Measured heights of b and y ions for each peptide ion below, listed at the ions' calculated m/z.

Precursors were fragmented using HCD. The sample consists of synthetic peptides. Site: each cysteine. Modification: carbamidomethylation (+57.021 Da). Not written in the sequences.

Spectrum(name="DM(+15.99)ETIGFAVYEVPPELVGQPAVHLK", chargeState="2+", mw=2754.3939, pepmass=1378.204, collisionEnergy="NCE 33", peakList=[(147.113, 1, "y1"), (260.197, 1, "y2"), (263.070, 13, "b2"), (392.112, 11, "b3"), (397.256, 8, "y3"), (493.160, 12, "b4"), (496.324, 3, "y4"), (606.244, 2, "b5"), (663.265, 4, "b6"), (664.414, 33, "y6"), (692.901, 5, "y13^2+"), (792.473, 1, "y7"), (810.334, 5, "b7"), (849.494, 15, "y8"), (881.371, 9, "b8"), (948.562, 6, "y9"), (980.439, 5, "b9"), (1061.647, 6, "y10"), (1143.503, 2, "b10"), (1190.689, 3, "y11"), (1287.742, 10, "y12"), (1384.795, 100, "y13"), (1483.863, 10, "y14"), (1612.906, 7, "y15"), (1775.969, 9, "y16"), (1875.037, 4, "y17"), (1946.075, 3, "y18")])

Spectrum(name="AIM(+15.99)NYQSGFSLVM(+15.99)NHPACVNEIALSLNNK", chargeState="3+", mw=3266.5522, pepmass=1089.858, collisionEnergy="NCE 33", peakList=[(147.113, 52, "y1"), (185.128, 92, "b2"), (261.156, 64, "y2"), (332.164, 85, "b3"), (375.199, 100, "y3"), (446.207, 44, "b4"), (575.315, 99, "y5"), (609.270, 93, "b5"), (759.436, 94, "y7")])

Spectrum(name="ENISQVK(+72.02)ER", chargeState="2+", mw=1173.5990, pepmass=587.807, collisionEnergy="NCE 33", peakList=[(175.119, 35, "y1"), (244.093, 100, "b2"), (302.177, 2, "y4^2+"), (304.162, 7, "y2"), (357.177, 11, "b3"), (444.209, 3, "b4"), (504.278, 7, "y3"), (603.346, 10, "y4"), (731.405, 6, "y5"), (818.437, 21, "y6"), (931.521, 8, "y7")])

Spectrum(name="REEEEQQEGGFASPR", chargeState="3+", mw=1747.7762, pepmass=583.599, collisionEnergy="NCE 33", peakList=[(175.119, 16, "y1"), (272.172, 14, "y2"), (272.622, 1, "b4^2+"), (286.151, 9, "b2"), (289.158, 4, "y5^2+"), (317.669, 1, "y6^2+"), (337.143, 6, "b5^2+"), (359.204, 25, "y3"), (401.172, 4, "b6^2+"), (415.194, 16, "b3"), (430.241, 45, "y4"), (465.202, 3, "b7^2+"), (529.723, 2, "b8^2+"), (544.236, 46, "b4"), (577.309, 18, "y5"), (634.331, 28, "y6"), (673.279, 71, "b5"), (691.352, 100, "y7"), (801.337, 47, "b6"), (820.395, 49, "y8"), (929.396, 21, "b7"), (948.453, 14, "y9"), (1058.438, 5, "b8"), (1076.512, 1, "y10"), (1115.460, 2, "b9"), (1172.481, 9, "b10")])

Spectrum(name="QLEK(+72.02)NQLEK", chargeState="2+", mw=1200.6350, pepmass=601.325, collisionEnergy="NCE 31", peakList=[(147.113, 100, "y1"), (242.150, 16, "b2"), (259.153, 6, "y4^2+"), (276.155, 33, "y2"), (316.174, 1, "y5^2+"), (343.179, 10, "b5^2+"), (371.193, 13, "b3"), (389.239, 19, "y3"), (416.232, 13, "y6^2+"), (517.298, 18, "y4"), (631.341, 40, "y5"), (685.352, 3, "b5"), (813.410, 12, "b6"), (831.457, 21, "y6"), (960.500, 33, "y7"), (1055.537, 1, "b8"), (1073.584, 1, "y8")])

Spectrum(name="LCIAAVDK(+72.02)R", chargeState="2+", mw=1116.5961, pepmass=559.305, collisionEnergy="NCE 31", peakList=[(175.119, 24, "y1"), (330.687, 1, "y5^2+"), (375.235, 50, "y2"), (387.206, 1, "b3"), (422.748, 1, "y7^2+"), (458.243, 2, "b4"), (490.262, 12, "y3"), (529.280, 1, "b5"), (589.330, 20, "y4"), (628.349, 1, "b6"), (660.367, 42, "y5"), (731.405, 100, "y6"), (844.489, 82, "y7"), (1004.519, 1, "y8")])

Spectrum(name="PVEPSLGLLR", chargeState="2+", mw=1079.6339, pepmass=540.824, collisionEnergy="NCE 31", peakList=[(175.119, 29, "y1"), (197.128, 70, "b2"), (288.203, 9, "y2"), (326.171, 37, "b3"), (378.242, 12, "y7^2+"), (401.287, 1, "y3"), (442.764, 1, "y8^2+"), (458.309, 14, "y4"), (492.298, 8, "y9^2+"), (510.256, 7, "b5"), (571.393, 1, "y5"), (658.425, 6, "y6"), (755.477, 100, "y7"), (793.445, 1, "b8"), (884.520, 48, "y8"), (983.588, 22, "y9")])